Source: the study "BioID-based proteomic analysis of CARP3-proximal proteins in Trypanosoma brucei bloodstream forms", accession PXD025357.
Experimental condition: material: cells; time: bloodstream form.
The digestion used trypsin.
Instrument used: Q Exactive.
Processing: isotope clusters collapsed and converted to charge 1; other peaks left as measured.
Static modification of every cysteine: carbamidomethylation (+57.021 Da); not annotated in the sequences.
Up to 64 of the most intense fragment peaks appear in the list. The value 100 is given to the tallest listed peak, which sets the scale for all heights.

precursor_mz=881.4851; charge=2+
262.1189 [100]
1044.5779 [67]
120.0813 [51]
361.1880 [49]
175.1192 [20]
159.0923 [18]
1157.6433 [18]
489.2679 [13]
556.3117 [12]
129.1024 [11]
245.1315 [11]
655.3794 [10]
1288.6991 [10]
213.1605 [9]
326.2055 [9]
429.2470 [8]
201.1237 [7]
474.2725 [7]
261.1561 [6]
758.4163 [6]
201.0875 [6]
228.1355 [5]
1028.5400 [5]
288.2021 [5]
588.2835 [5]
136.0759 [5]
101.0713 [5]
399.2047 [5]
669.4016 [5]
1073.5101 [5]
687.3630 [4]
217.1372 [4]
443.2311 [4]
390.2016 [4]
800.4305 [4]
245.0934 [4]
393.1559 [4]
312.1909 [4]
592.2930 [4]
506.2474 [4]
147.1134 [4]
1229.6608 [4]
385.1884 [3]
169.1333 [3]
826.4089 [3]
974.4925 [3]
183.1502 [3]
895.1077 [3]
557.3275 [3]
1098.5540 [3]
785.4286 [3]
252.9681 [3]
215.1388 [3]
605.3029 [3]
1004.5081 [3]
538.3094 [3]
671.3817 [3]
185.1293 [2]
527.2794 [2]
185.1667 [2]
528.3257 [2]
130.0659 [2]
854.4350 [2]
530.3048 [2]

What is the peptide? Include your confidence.
* FNVLMLPTLMLVENK | almost certain

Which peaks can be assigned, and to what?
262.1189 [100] b2
1044.5779 [67] y9
120.0813 [51] immonium F
361.1880 [49] b3
175.1192 [20] ?
159.0923 [18] ?
1157.6433 [18] ?
489.2679 [13] y4
556.3117 [12] ?
129.1024 [11] y1-H2O
245.1315 [11] LM internal
655.3794 [10] ?
1288.6991 [10] y11
213.1605 [9] VL internal
326.2055 [9] ?
429.2470 [8] ?
201.1237 [7] ?
474.2725 [7] b4
261.1561 [6] y2
758.4163 [6] ?
201.0875 [6] ?
228.1355 [5] ?
1028.5400 [5] ?
288.2021 [5] ?
588.2835 [5] b5-NH3
136.0759 [5] ?
101.0713 [5] ?
399.2047 [5] ?
669.4016 [5] ?
1073.5101 [5] ?
687.3630 [4] ?
217.1372 [4] LM-CO internal
443.2311 [4] MLPT internal
390.2016 [4] y3
800.4305 [4] ?
245.0934 [4] b2-NH3
393.1559 [4] ?
312.1909 [4] LPT internal
592.2930 [4] ?
506.2474 [4] ?
147.1134 [4] y1
1229.6608 [4] ?
385.1884 [3] ?
169.1333 [3] ?
826.4089 [3] ?
974.4925 [3] ?
183.1502 [3] ?
895.1077 [3] ?
557.3275 [3] ?
1098.5540 [3] ?
785.4286 [3] ?
252.9681 [3] ?
215.1388 [3] TL internal
605.3029 [3] ?
1004.5081 [3] ?
538.3094 [3] ?
671.3817 [3] ?
185.1293 [2] ?
527.2794 [2] ?
185.1667 [2] VL-CO internal
528.3257 [2] ?
130.0659 [2] ?
854.4350 [2] ?
530.3048 [2] ?

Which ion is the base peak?
The peak at m/z 262.1189 belongs to b2, i.e. the first 2 residues (FN), charge 1+.

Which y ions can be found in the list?
y1, y2, y3, y4, y9 and y11.